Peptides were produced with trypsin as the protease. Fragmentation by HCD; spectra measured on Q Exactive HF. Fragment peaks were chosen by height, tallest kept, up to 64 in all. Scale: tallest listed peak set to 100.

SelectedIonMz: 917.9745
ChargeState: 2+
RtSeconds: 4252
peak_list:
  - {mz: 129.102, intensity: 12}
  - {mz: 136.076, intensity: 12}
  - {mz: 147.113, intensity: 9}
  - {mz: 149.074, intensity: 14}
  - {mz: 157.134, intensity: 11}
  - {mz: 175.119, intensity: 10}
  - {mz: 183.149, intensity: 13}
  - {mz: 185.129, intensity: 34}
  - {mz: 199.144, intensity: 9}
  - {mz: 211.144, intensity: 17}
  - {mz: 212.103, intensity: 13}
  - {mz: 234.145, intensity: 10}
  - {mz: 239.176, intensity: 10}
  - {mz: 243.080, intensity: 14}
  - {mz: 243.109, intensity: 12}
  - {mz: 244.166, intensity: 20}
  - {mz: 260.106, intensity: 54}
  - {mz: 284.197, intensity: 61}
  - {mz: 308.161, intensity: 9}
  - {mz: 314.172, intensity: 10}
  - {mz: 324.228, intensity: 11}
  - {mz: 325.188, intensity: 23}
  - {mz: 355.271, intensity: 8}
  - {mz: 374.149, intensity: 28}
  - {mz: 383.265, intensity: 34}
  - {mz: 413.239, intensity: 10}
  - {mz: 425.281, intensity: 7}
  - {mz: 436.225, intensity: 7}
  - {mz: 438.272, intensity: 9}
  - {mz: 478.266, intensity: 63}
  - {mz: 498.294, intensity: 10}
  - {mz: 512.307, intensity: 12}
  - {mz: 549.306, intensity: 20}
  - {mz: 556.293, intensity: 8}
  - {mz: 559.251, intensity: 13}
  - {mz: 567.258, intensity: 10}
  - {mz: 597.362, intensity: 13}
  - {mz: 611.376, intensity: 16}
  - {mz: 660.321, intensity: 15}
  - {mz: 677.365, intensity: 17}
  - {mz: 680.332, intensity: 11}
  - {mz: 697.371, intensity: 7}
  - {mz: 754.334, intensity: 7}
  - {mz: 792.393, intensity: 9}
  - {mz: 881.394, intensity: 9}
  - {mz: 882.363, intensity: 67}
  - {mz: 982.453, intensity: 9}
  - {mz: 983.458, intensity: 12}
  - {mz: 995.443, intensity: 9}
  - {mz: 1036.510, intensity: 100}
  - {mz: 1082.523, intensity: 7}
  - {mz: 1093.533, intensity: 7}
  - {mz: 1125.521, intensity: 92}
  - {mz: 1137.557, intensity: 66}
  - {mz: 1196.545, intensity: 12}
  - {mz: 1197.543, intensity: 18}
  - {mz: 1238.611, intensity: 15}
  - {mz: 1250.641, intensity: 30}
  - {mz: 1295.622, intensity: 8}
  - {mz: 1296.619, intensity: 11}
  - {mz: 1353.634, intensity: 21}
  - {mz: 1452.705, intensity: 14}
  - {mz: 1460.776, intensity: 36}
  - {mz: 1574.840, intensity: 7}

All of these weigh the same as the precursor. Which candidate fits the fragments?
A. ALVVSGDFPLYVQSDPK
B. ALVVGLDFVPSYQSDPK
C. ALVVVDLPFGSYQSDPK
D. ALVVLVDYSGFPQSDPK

Best fit: C

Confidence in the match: probable
Explained peaks:
| m/z | ion |
|---|---|
| 129.102 | y1-H2O |
| 136.076 | imm. Y |
| 147.113 | y1 |
| 157.134 | a2 |
| 185.129 | b2 |
| 244.166 | y2 |
| 284.197 | b3 |
| 314.172 | int. VVD |
| 355.271 | a4 |
| 383.265 | b4 |
| 413.239 | int. VVVD |
| 597.362 | b6 |
| 881.394 | y8 |
| 1125.521 | y10 |
| 1238.611 | y11 |
| 1353.634 | y12 |
| 1452.705 | y13 |
Another precursor seems to contribute: MQNPLLTPFDQAPFSK (2+), giving y2 234.145, b2 260.106, b3 374.149, y4 478.266, y5 549.306, y6 677.365, b6 697.371, y7 792.393, y9 1036.510, y10 1137.557, y11 1250.641, y13 1460.776